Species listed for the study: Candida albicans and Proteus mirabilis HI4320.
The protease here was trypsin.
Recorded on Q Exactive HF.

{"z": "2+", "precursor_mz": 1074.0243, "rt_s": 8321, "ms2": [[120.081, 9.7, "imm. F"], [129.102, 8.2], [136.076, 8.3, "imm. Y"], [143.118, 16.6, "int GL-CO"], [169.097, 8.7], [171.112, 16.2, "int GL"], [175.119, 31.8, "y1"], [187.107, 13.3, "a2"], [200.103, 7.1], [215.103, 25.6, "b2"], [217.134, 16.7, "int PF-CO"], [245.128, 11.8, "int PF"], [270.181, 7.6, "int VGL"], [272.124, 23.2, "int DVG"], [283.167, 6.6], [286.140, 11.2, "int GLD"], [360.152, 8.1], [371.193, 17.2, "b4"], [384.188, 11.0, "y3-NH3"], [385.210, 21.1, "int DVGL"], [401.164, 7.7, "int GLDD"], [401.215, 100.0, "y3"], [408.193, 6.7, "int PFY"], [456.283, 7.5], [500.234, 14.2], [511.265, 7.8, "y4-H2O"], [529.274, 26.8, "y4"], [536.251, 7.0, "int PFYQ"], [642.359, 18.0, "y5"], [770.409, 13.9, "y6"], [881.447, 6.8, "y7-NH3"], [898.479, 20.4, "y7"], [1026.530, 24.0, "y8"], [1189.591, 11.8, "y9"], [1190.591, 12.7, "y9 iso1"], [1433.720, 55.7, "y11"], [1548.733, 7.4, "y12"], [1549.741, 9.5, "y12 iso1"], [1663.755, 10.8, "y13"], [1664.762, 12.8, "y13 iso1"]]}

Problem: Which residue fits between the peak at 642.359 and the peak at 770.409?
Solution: Peak-to-peak difference 128.050; matches glutamine (Q), residue mass 128.059.

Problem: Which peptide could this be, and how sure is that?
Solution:
#1 VDVGLDDPFYQQQLQPER (confident, 99%)